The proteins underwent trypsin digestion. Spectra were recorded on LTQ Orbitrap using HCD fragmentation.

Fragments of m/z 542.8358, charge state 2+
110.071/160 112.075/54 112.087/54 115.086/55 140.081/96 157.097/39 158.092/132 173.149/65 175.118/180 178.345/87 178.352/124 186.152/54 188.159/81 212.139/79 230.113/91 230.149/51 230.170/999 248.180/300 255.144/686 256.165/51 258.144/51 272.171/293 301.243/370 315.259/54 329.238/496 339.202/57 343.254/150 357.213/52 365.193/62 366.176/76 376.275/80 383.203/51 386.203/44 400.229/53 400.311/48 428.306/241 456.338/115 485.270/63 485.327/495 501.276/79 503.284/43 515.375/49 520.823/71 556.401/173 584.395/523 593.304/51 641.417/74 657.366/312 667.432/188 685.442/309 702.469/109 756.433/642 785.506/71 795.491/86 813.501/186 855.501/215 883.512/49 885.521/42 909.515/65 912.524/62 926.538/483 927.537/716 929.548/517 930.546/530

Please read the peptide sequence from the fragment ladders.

The precursor ion at m/z 542.8358 carries charge 2+, so its neutral mass is 1083.657 Da.

y ladder as read from the C-terminus, with water plus a proton (19.018) as the base:
y1 175.118: +156.100 = R
y2 272.171: +97.053 = P
y3 400.229: +128.058 = Q
y4 501.276: +101.047 = T
y(n) 657.366: +156.090 = a gap that may be R, or G + V (this step gives no order)
y(n) 756.433: +99.067 = V
MH+ exceeds the last y ion by 328.23, corresponding to V with the terminal +229.16

In the b series, reading runs from the N-terminus and begins at a proton (1.007):
b1 329.238: +328.231 = V with the terminal +229.16
b2 428.306: +99.068 = V
b3 485.327: +57.021 = G
b4 584.395: +99.068 = V
b5 685.442: +101.047 = T
b6 813.501: +128.059 = Q
The whole peptide (MH+ - H2O) lies 253.15 above the last b ion, matching a gap that may be P + R (this step gives no order)

Result: (tmt)-VVGVTQPR, 1083.660 Da (calculated).

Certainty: confident, 99%
Assignments:
112.087	imm R-NH3
157.097	int. VG
158.092	y1-NH3
175.118	y1
230.113	int. TQ
230.170	whole tag
255.144	y2-NH3
256.165	int. VGV
258.144	int. GVT
272.171	y2
301.243	a1
329.238	b1
357.213	int. VGVT
383.203	y3-NH3
386.203	int. GVTQ
400.229	y3
400.311	a2
428.306	b2
485.327	b3
501.276	y4
556.401	a4
584.395	b4
657.366	y6
667.432	b5-H2O
685.442	b5
756.433	y7
785.506	a6
795.491	b6-H2O
813.501	b6